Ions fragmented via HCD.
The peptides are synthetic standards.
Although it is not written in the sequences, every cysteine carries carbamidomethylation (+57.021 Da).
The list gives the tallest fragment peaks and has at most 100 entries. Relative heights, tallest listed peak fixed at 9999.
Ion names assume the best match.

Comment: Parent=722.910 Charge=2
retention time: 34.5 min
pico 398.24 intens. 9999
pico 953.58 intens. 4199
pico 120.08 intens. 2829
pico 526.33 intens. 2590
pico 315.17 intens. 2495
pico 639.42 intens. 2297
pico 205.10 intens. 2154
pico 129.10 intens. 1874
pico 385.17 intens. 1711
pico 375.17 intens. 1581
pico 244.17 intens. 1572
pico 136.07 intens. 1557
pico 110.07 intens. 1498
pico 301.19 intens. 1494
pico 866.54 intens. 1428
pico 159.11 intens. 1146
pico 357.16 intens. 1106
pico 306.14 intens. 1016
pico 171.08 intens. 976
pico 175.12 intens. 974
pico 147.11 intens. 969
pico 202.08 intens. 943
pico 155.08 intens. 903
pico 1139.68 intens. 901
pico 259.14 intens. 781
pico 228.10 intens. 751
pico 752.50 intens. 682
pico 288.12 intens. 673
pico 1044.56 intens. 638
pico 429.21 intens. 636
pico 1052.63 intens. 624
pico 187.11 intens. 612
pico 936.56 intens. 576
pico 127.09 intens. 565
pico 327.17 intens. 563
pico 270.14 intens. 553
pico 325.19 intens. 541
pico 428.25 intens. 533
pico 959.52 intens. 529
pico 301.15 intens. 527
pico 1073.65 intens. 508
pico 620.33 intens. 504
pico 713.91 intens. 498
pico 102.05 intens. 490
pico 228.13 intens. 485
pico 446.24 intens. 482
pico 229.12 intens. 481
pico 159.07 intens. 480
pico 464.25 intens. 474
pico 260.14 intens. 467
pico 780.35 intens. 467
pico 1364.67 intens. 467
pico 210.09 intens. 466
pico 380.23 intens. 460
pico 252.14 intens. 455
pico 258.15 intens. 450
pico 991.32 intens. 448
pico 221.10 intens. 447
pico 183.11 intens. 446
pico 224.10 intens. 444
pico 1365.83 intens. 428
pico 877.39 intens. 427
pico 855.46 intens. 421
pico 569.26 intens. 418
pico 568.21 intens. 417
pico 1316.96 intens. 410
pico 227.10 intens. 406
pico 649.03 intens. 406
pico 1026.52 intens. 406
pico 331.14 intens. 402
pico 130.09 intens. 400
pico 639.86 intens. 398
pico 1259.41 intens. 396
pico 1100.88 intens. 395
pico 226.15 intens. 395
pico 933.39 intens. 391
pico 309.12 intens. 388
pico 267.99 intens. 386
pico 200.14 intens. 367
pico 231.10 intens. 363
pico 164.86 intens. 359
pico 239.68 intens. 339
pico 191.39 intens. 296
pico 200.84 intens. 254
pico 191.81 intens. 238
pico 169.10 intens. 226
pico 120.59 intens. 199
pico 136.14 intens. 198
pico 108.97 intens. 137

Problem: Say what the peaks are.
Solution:
147.11 → y1
244.17 → y2
301.19 → y3
398.24 → y4
526.33 → y5
639.42 → y6
752.50 → y7
866.54 → y8
953.58 → y9
1052.63 → y10
1139.68 → y11
205.10 → b2
306.14 → b3
129.10 → y1-H2O
130.09 → y1-NH3
226.15 → y2-H2O
380.23 → y4-H2O
936.56 → y9-NH3
375.17 → b4-H2O
713.91 → p-H2O++
127.09 → PG-CO internal
155.08 → PG internal
159.07 → GT internal
159.11 → SV-CO internal
169.10 → SV-H2O internal
187.11 → SV internal
200.14 → NI-CO internal
202.08 → SN internal
228.13 → NI internal
252.14 → PGP internal
301.15 → VSN internal
315.17 → SNI internal
428.25 → SNII internal
120.08 → imm(F)

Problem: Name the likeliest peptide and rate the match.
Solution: FGTSVSNIIKPGPK (0.99)

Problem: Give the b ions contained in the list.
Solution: b2 and b3.